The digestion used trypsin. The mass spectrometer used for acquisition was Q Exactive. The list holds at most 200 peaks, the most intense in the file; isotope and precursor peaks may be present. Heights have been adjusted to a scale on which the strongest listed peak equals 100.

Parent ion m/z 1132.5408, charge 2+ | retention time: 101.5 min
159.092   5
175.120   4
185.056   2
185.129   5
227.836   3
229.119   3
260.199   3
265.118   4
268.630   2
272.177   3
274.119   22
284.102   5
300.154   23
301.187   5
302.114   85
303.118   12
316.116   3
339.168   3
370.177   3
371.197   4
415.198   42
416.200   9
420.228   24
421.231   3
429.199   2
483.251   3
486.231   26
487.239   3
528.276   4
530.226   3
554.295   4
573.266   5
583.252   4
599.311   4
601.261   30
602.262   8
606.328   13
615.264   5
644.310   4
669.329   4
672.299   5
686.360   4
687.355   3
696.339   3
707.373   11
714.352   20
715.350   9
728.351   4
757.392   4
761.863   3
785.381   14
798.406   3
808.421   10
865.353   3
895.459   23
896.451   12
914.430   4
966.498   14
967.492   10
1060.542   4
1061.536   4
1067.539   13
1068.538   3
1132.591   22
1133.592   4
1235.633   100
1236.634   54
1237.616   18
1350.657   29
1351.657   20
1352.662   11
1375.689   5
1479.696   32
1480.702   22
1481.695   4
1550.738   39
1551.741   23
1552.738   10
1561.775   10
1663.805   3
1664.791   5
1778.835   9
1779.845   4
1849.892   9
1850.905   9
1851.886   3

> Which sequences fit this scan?
DWIADLAEDPATASTTSVC(cam)LK [0.99]

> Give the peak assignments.
260.199 y(2) | 420.228 y(3) | 606.328 y(5) | 707.373 y(6) | 808.421 y(7) | 895.459 y(8) | 966.498 y(9) | 1067.539 y(10) | 1235.633 y(12) | 1350.657 y(13) | 1479.696 y(14) | 1550.738 y(15) | 1663.805 y(16) | 1778.835 y(17) | 1849.892 y(18) | 302.114 b(2) | 415.198 b(3) | 486.231 b(4) | 601.261 b(5) | 714.352 b(6) | 785.381 b(7) | 914.430 b(8) | 284.102 b(2)-H2O | 583.252 b(5)-H2O | 696.339 b(6)-H2O | 274.119 a(2) | 573.266 a(5) | 757.392 a(7) | 185.129 internal IA | 229.119 internal DL | 300.154 internal IAD | 316.116 internal AED | 429.199 internal DLAE | 159.092 immonium W | 303.118 b(2) isotope | 416.200 b(3) isotope | 421.231 y(3) isotope | 487.239 b(4) isotope | 602.262 b(5) isotope | 715.350 b(6) isotope | 967.492 y(9) isotope | 1068.538 y(10) isotope | 1236.634 y(12) isotope | 1351.657 y(13) isotope | 1352.662 y(13) 2nd isotope | 1480.702 y(14) isotope | 1481.695 y(14) 2nd isotope | 1551.741 y(15) isotope | 1552.738 y(15) 2nd isotope | 1779.845 y(17) isotope | 1850.905 y(18) isotope

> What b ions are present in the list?
b2, b3, b4, b5, b6, b7 and b8.

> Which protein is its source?
phosphoserine transaminase (Pden_0813, A1B081), residues 290 to 310.

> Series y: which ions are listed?
y2, y3, y5, y6, y7, y8, y9, y10, y12, y13, y14, y15, y16, y17 and y18.